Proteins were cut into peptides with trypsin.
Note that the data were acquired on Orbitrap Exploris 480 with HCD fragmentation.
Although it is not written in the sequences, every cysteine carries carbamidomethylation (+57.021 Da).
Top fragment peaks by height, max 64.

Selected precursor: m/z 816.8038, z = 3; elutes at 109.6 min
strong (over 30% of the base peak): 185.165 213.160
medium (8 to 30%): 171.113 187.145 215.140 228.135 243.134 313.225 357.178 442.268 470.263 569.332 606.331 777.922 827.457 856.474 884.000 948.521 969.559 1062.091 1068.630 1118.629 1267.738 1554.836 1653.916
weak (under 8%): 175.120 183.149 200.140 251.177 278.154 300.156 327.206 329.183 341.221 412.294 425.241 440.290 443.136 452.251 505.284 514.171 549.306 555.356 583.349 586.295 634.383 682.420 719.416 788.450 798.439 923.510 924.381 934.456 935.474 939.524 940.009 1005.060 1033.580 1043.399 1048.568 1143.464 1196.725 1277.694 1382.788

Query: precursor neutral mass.
The neutral mass is 2447.390 Da, from (m/z − 1.00728) × 3.

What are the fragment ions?
171.113: int. LG, 185.165: a(2), 187.145: int. LT-CO, 200.140: int. AK, 213.160: b(2), 215.140: int. LT, 228.135: int. NL, 243.134: int. LE, 278.154: y(2), 300.156: int. GLE, 327.206: int. VLGG, 329.183: int. LTN, 341.221: int. LGGL, 357.178: int. GGLE, 412.294: a(5), 440.290: b(5), 442.268: int. LTNL, 505.284: y(4), 606.331: y(5), 634.383: y(11)^2+, 682.420: b(7), 719.416: y(6), 777.922: y(14)^2+, 788.450: b(16)-NH3^2+, 827.457: y(15)^2+, 856.474: y(7), 884.000: y(16)^2+, 939.524: y(17)-H2O^2+, 940.009: y(17)-NH3^2+, 948.521: y(17)^2+, 969.559: y(8), 1005.060: y(18)^2+, 1033.580: y(19)^2+, 1062.091: y(20)^2+, 1068.630: y(9), 1118.629: y(21)^2+, 1196.725: y(10), 1382.788: y(12), 1554.836: y(14), 1653.916: y(15)

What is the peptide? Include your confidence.
LVLGGLEIVGDDAKVIHLTNLMK
Probability correct: 0.99